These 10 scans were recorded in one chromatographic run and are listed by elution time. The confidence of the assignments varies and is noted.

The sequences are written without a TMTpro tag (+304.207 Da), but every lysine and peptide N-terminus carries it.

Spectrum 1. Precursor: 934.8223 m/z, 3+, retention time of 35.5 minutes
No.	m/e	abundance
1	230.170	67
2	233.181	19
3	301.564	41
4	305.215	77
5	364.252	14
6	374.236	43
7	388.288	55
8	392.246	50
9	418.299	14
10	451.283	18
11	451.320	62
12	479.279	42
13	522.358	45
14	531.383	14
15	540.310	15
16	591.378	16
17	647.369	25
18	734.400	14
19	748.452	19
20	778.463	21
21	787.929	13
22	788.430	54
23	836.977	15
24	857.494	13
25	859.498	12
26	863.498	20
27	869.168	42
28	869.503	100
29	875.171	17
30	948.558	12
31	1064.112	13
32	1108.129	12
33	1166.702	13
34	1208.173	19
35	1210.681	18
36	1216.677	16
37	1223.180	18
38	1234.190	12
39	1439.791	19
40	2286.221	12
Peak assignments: {"intact tag": 305.215, "y_1": 451.320, "b_1": 392.246, "y_2": 522.358, "b_2": 479.279, "b_4": 647.369, "a_2": 451.283, "y_3-H3PO4": 591.378, "a_1": 364.252, "b_5": 734.400, "b_6": 1166.702}
Match: SSPASKPGSTPSRPS[Phospho]S[Phospho]AK via the M+1 peak (prob. 0.40) / SSPASKPGSTPS[Phospho]RPSS[Phospho]AK via the M+1 peak (prob. 0.15) / SSPASKPGS[Phospho]TPSRPSS[Phospho]AK via the M+1 peak (prob. 0.10) / SSPASKPGST[Phospho]PSRPSS[Phospho]AK via the M+1 peak (prob. 0.10) / none of these (prob. 0.25)
Protein match: Microtubule-associated protein RP/EB family member 2 (Mapre2, Q8R001)
Precursor neutral mass: 2801.445 Da (M+1 peak)

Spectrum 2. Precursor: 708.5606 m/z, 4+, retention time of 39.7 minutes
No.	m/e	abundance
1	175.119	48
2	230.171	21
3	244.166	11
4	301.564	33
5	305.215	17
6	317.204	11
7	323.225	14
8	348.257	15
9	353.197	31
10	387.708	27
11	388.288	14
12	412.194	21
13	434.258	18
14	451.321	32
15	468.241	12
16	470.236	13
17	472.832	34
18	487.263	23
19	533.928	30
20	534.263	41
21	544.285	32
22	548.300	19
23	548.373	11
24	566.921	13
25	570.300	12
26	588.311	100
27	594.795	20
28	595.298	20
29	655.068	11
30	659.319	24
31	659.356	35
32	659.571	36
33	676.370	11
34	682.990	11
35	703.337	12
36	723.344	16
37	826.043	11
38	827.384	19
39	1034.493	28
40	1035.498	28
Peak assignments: {"y_5": 588.311, "y_1": 175.119, "b_3++": 353.197, "y_9 13C": 1035.498, "y_9": 1034.493, "b_4-H3PO4++": 387.708, "y_4": 487.263, "b_8-H3PO4++ 13C": 595.298, "b_8-H3PO4++": 594.795, "b_1": 434.258, "intact tag": 305.215, "y_13-H3PO4++": 723.344, "y_4-NH3": 470.236, "y_6": 703.337, "y_5-H2O": 570.300}
Match: ERDS[Phospho]GLEDGRES[Phospho]PSFDTPSQR via the M+2 peak (prob. 0.90)
Chemical formula: C103[13C]7H176N32[15N]2O49P2
Intensity explained: 44%
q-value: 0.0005
Protein match: Sodium-driven chloride bicarbonate exchanger (Slc4a10, Q5DTL9)
Precursor neutral mass: 2830.213 Da (M+2 peak)
Order not fixed by the main ion series: R2-D3, S4-S12, P13-F15, P18-Q20

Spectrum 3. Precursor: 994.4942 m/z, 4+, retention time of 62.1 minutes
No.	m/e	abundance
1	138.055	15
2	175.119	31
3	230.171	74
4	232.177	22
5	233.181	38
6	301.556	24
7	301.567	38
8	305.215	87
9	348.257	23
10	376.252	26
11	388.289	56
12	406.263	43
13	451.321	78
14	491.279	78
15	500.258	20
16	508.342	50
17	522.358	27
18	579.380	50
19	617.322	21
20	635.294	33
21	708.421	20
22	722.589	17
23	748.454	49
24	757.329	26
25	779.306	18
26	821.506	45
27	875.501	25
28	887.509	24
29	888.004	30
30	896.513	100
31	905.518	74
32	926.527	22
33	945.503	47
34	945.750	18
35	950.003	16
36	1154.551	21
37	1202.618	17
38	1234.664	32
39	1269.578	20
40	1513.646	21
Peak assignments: {"intact tag": 305.215, "b_2": 491.279, "y_1": 451.321, "y_2": 508.342, "y_3": 579.380, "y_5": 821.506, "b_9-H3PO4++": 635.294, "y_9": 1234.664, "b_1": 376.252, "b_11-H3PO4++": 757.329, "a_1": 348.257, "b_8-H3PO4": 1154.551, "b_4-H3PO4": 617.322, "b_11-H3PO4": 1513.646, "y_4": 708.421, "b_9-H3PO4": 1269.578}
Match: ADGS[Phospho]HREDDEDS[Phospho]KPKPNSDLEAGK via the M+1 peak (prob. 0.90) / ADGS[Phospho]HREDDEDSKPKPNS[Phospho]DLEAGK via the M+1 peak (prob. 0.05)
Chemical formula: C136[13C]28H267N37[15N]8O63P2
Intensity explained: 43%
Protein match: Sodium channel protein type 8 subunit alpha (Scn8a, Q9WTU3)
Precursor neutral mass: 3973.948 Da (M+1 peak)
Order not fixed by the main ion series: G3-K15, P16-D19

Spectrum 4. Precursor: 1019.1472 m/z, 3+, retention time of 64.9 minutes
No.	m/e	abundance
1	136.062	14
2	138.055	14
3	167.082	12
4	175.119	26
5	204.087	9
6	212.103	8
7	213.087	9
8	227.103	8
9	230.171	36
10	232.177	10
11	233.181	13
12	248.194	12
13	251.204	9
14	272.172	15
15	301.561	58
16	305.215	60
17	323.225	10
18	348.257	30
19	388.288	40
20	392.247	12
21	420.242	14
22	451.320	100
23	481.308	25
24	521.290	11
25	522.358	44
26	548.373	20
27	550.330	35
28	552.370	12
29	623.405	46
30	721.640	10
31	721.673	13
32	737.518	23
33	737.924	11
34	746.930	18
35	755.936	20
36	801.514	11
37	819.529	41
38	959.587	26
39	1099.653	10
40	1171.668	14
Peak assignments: {"y_1": 451.320, "intact tag": 305.215, "y_3": 623.405, "y_2": 522.358, "y_5": 819.529, "y_7-H3PO4": 959.587, "b_3++": 481.308, "b_1": 737.518, "y_9-H3PO4": 1171.668, "y_5-H2O": 801.514}
Match: KSHS[Phospho]S[Phospho]PS[Phospho]LNPDAS[Phospho]PVTAK (prob. 0.55) / KS[Phospho]HS[Phospho]S[Phospho]PSLNPDAS[Phospho]PVTAK (prob. 0.10) / KS[Phospho]HSS[Phospho]PS[Phospho]LNPDAS[Phospho]PVTAK (prob. 0.10) / none of these (prob. 0.25)
Precursor neutral mass: 3054.420 Da

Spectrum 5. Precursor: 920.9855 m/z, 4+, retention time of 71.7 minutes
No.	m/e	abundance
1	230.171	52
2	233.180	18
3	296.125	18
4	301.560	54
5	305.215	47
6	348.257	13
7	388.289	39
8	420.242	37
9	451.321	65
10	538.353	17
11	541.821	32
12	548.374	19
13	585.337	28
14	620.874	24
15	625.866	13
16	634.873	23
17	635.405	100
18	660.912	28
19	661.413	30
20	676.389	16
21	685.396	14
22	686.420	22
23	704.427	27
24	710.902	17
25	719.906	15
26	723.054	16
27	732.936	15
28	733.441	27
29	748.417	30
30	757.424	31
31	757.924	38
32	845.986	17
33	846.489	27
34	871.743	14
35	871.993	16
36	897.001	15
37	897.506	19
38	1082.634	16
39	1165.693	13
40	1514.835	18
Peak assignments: {"y_3": 635.405, "y_1": 451.321, "intact tag": 305.215, "b_9++ 13C": 757.924, "b_1": 420.242, "b_4++": 541.821, "b_9++": 757.424, "y_7-H3PO4++ 13C": 661.413, "b_9-H2O++": 748.417, "b_5++": 585.337, "y_7-H3PO4++": 660.912, "y_11-H3PO4++ 13C": 846.489, "y_9-H3PO4++ 13C": 733.441, "y_4-H3PO4": 704.427, "b_6++": 634.873, "b_12-H3PO4++ 13C": 897.506, "y_11-H3PO4++": 845.986, "y_2": 538.353, "b_4": 1082.634, "b_7-H2O++": 676.389, "b_8-H2O++": 719.906, "y_9-H3PO4++": 732.936, "b_12-H3PO4++": 897.001, "b_7++": 685.396, "b_6-H2O++": 625.866}
Match: DKTESVTSGPLS[Phospho]PEGSPSKS[Phospho]PSK via the M+2 peak (prob. 0.50) / DKTESVTS[Phospho]GPLSPEGSPSKS[Phospho]PSK via the M+2 peak (prob. 0.30) / DKTESVT[Phospho]SGPLSPEGSPSKS[Phospho]PSK via the M+2 peak (prob. 0.10)
Protein match: Beta-adducin (Add2, Q9QYB8)
Precursor neutral mass: 3679.913 Da (M+2 peak)

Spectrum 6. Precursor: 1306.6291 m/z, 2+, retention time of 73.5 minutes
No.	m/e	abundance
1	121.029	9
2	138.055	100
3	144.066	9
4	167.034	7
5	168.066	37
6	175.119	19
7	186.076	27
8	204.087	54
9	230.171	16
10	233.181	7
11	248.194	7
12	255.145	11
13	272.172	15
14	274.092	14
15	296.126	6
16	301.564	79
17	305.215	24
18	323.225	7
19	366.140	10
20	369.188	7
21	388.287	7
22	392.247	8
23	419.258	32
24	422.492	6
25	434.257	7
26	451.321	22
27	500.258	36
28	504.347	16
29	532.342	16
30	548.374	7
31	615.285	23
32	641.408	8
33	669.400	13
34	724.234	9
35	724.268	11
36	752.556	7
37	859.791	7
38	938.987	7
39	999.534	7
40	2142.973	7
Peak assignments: {"y_4": 500.258, "b_1": 419.258, "intact tag": 305.215, "y_5": 615.285, "y_1": 175.119, "b_2": 532.342, "a_2": 504.347, "y_2": 272.172, "b_3": 669.400, "y_2-NH3": 255.145, "a_3": 641.408, "y_3-NH3": 369.188}
Match: NLHQS[Phospho]NFSLSGAQIDDNNPR via the M+1 peak (prob. 0.40) / NLHQSNFS[Phospho]LSGAQIDDNNPR via the M+1 peak (prob. 0.25) / NLHQSNFSLS[Phospho]GAQIDDNNPR via the M+1 peak (prob. 0.25)
Protein match: Dihydropyrimidinase-related protein 1 (Crmp1, P97427)
Precursor neutral mass: 2611.244 Da (M+1 peak)

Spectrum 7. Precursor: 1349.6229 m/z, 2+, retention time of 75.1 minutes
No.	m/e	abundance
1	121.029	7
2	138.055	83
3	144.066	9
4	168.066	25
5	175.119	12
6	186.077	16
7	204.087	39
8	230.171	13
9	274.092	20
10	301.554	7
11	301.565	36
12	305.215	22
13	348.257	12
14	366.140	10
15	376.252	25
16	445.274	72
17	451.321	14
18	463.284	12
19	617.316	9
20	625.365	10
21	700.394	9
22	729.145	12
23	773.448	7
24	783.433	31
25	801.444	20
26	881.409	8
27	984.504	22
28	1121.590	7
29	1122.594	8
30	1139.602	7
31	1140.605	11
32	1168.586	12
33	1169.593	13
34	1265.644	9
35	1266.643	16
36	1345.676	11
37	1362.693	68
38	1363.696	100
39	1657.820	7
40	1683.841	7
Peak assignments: {"y_15 13C": 1363.696, "b_2-H3PO4": 445.274, "y_15": 1362.693, "b_1": 376.252, "y_11": 984.504, "intact tag": 305.215, "b_6-H3PO4": 801.444, "y_14 13C": 1266.643, "y_13 13C": 1169.593, "y_1": 175.119, "a_1": 348.257, "y_13": 1168.586, "y_15-NH3": 1345.676, "y_14": 1265.644, "b_5-H3PO4": 700.394, "y_6": 617.316, "b_6-H2O": 881.409}
Match: AS[Phospho]PTGTPGTT[Phospho]PPPSPGGGVGGAAWR via the M+1 peak (prob. 0.35) / ASPT[Phospho]GTPGTT[Phospho]PPPSPGGGVGGAAWR via the M+1 peak (prob. 0.20) / ASPTGT[Phospho]PGTT[Phospho]PPPSPGGGVGGAAWR via the M+1 peak (prob. 0.20) / none of these (prob. 0.25)
Precursor neutral mass: 2697.231 Da (M+1 peak)

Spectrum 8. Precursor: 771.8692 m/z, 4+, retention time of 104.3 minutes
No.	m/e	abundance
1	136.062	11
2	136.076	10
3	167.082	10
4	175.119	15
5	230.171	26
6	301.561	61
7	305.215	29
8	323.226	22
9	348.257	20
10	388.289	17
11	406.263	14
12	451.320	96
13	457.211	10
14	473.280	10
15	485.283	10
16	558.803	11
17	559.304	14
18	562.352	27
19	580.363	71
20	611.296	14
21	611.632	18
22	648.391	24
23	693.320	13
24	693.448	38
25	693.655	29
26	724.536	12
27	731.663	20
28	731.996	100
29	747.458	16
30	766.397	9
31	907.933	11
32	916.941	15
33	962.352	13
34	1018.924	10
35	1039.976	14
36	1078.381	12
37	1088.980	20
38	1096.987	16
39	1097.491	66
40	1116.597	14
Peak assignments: {"y_1": 451.320, "y_2": 580.363, "b_17-H3PO4++ 13C": 1097.491, "y_3": 693.448, "intact tag": 305.215, "a_2": 562.352, "b_17-H3PO4++": 1096.987, "b_8-H3PO4++ 13C": 559.304, "b_8-H3PO4": 1116.597, "b_13++": 907.933, "b_8-H3PO4++": 558.803}
Match: RESVVS[Phospho]GDDRAEEDMDDVLEK via the M+2 peak (prob. 0.60) / RES[Phospho]VVSGDDRAEEDMDDVLEK via the M+2 peak (prob. 0.25)
Protein match: Microtubule-associated protein 1B (Map1b, P14873)
Precursor neutral mass: 3083.448 Da (M+2 peak)

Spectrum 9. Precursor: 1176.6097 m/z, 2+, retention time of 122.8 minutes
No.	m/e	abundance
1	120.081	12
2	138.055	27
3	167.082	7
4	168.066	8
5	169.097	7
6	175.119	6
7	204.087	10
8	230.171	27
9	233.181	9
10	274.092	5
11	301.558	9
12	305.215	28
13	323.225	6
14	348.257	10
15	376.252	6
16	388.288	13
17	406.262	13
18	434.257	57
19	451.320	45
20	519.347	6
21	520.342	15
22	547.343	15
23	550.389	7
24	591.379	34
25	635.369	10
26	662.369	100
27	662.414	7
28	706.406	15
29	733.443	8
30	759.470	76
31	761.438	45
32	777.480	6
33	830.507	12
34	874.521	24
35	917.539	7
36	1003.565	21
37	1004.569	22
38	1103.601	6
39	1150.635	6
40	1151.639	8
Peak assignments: {"b_3": 662.369, "y_5-H3PO4": 759.470, "b_1": 434.257, "b_4": 761.438, "y_1": 451.320, "y_3-H3PO4": 591.379, "intact tag": 305.215, "b_5": 874.521, "b_6 13C": 1004.569, "b_6": 1003.565, "b_2": 547.343, "y_2-H3PO4": 520.342, "a_1": 406.262, "Imm-F": 120.081, "y_6-H3PO4": 830.507, "b_7 13C": 1151.639, "a_4": 733.443, "y_7-H3PO4": 917.539, "int AP": 169.097, "y_4-H3PO4": 662.414, "a_2": 519.347, "y_9-H3PO4": 1103.601, "b_7": 1150.635}
Match: EIDVLEFGESAPAAS[Phospho]K via the M+1 peak (prob. 0.99)
Chemical formula: C89[13C]14H166N19[15N]4O36P
Intensity explained: 76%
Protein match: Paralemmin-1 (Palm, Q9Z0P4)
Precursor neutral mass: 2351.205 Da (M+1 peak)
Order not fixed by the main ion series: G8-S15

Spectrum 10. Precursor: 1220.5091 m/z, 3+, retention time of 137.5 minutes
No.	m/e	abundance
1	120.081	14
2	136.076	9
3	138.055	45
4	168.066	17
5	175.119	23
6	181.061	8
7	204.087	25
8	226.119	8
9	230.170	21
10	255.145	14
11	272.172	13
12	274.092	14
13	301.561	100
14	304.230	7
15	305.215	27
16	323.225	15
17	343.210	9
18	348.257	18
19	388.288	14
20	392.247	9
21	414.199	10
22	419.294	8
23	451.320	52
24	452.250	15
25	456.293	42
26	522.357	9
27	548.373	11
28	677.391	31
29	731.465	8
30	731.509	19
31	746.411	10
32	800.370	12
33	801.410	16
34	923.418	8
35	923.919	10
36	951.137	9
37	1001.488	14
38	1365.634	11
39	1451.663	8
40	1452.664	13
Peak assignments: {"y_4": 456.293, "b_3": 677.391, "intact tag": 305.215, "y_1": 175.119, "y_7": 801.410, "y_2-NH3": 255.145, "Imm-F": 120.081, "y_9": 1001.488, "y_13 13C": 1452.664, "y_2": 272.172, "y_16-NH3++ 13C": 923.919, "b_4-H3PO4": 746.411, "Imm-Y": 136.076, "y_3": 343.210, "y_16-NH3++": 923.418, "y_13": 1451.663}
Match: RTDS[Phospho]THSSNES[Phospho]EYTFSSEFAETEDIAPR via the M+2 peak (prob. 0.10) / RTDST[Phospho]HS[Phospho]SN[Deamidated]ESEYTFSSEFAETEDIAPR via the M+1 peak (prob. 0.10) / RTDS[Phospho]THS[Phospho]SNESEYTFSSEFAETEDIAPR via the M+2 peak (prob. 0.10) / RTDS[Phospho]THSS[Phospho]NESEYTFSSEFAETEDIAPR via the M+2 peak (prob. 0.05) / none of these (prob. 0.65)
Precursor neutral mass: 3658.505 Da (M+2 peak)

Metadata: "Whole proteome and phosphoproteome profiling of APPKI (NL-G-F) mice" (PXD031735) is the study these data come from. The sample under study is from Mus musculus. Sample details: material: brain. Proteins were cut into peptides with trypsin. The fragmentation method was HCD, and the measurements were made on Q Exactive HF.